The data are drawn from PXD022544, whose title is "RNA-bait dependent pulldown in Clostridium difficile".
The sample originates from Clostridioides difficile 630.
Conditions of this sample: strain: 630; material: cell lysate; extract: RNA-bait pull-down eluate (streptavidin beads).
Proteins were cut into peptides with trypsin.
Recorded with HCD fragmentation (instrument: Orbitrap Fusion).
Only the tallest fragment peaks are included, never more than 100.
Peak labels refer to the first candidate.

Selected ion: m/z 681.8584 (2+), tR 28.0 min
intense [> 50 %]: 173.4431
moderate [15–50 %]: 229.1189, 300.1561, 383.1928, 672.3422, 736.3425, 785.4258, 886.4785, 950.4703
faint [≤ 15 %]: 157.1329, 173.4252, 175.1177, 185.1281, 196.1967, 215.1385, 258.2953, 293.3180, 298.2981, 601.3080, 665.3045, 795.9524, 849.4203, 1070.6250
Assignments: y1 = 175.1177, b2 = 229.1189, b3 = 300.1561, y6-CH4SO = 601.3080, y6 = 665.3045, y7-CH4SO = 672.3422, y7 = 736.3425, y8-CH4SO = 785.4258, y8 = 849.4203, y9-CH4SO = 886.4785, y9 = 950.4703
Sequence: LDAITIATNM[Oxidation]AGR
Match probability: 0.99
Competing matches: none
Theoretical neutral mass: 1361.6973 Da | Intensity explained: 55% | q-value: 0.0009 | Protein: Protein translocase subunit SecA 2 (secA2, Q183M9) | Precursor neutral mass: 1361.702 Da | Residues the ladder does not order: L1-D2, T8-G12